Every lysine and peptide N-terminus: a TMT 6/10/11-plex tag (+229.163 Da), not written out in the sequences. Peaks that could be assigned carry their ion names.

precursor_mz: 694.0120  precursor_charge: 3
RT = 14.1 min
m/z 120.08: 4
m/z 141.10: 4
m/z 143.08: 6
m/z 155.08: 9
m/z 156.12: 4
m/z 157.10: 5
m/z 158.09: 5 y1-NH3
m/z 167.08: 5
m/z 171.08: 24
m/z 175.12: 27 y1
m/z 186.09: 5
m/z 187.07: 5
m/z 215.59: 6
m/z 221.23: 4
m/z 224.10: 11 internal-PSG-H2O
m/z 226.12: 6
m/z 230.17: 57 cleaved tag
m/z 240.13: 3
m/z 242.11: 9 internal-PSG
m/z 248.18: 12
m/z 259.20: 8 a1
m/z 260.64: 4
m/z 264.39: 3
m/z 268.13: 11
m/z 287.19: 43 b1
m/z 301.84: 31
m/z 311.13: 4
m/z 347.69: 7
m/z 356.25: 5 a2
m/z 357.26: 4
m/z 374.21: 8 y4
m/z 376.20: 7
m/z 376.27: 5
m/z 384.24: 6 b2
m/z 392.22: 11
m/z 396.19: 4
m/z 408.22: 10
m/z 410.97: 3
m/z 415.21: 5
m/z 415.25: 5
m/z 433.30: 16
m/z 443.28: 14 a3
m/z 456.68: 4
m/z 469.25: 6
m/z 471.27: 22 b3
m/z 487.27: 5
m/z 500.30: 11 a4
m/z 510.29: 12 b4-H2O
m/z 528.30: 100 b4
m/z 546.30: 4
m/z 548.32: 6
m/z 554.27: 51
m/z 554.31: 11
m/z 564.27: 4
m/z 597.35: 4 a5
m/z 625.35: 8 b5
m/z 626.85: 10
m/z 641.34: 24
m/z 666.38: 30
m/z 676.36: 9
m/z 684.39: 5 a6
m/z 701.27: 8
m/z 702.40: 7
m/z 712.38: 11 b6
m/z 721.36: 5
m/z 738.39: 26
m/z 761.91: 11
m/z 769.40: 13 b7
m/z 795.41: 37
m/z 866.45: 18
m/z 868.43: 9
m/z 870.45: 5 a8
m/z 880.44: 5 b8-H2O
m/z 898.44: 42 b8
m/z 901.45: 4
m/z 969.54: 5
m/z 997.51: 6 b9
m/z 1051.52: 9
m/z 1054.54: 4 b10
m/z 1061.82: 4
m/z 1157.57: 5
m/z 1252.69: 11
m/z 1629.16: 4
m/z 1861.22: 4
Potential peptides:
  GPSGPSGEVGQAGP(ox)P(ox)GP(ox)AGAR	uncertain, 60%
Measured neutral mass: 2079.014 Da

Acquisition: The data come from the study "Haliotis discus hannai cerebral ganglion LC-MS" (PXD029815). The sample was sourced from Haliotis discus hannai. Experimental condition: run type: fraction series; material: cerebral ganglion; time of day: 00:00 (group D) and 12:00 (group L) mixed in TMT set. Digestion: trypsin. Instrument: LTQ FT, HCD.